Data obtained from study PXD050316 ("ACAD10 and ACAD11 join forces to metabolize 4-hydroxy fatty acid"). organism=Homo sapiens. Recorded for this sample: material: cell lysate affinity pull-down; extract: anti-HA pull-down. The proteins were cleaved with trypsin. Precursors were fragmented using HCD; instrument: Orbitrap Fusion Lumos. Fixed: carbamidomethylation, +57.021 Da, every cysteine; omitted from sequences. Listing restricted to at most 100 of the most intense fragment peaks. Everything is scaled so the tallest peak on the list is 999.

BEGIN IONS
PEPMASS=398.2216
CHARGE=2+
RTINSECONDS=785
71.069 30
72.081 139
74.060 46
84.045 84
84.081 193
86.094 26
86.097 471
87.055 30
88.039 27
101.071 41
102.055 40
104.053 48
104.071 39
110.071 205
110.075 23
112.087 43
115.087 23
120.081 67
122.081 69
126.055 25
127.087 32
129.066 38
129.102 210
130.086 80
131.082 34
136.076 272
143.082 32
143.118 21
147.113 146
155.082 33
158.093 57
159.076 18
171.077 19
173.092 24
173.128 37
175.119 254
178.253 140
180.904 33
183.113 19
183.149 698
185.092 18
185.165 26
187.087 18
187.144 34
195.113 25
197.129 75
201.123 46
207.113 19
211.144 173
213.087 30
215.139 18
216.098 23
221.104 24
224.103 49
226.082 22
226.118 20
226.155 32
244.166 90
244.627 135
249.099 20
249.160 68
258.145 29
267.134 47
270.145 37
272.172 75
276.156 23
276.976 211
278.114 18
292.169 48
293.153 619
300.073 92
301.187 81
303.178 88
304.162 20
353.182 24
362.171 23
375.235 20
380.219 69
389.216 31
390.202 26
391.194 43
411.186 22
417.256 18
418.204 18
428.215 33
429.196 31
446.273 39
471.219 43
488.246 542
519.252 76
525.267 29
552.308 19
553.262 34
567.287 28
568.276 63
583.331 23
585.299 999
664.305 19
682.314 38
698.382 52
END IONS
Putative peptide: PLPPSER (almost certain)
PTMs: none; Chemical formula: C35H58N10O11; Calculated mass: 794.4287 Da; Share of listed intensity explained: 52%; Bonds covered: 6 of 6; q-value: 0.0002; Order taken from the database: none
Labelled peaks: 84.05 imm E-H2O | 86.10 imm L/I | 102.06 imm E | 112.09 imm R-NH3 | 158.09 y1-NH3 | 175.12 y1 | 183.15 a2 | 185.09 internal PS | 195.11 internal PP | 211.14 b2 | 244.63 y4 2+ | 293.15 y5 2+ | 304.16 y2 | 389.22 parent-H2O 2+ | 391.19 y3 | 411.19 internal PPSE | 471.22 y4-NH3 | 488.25 y4 | 567.29 y5-H2O | 568.28 y5-NH3 | 585.30 y5 | 698.38 y6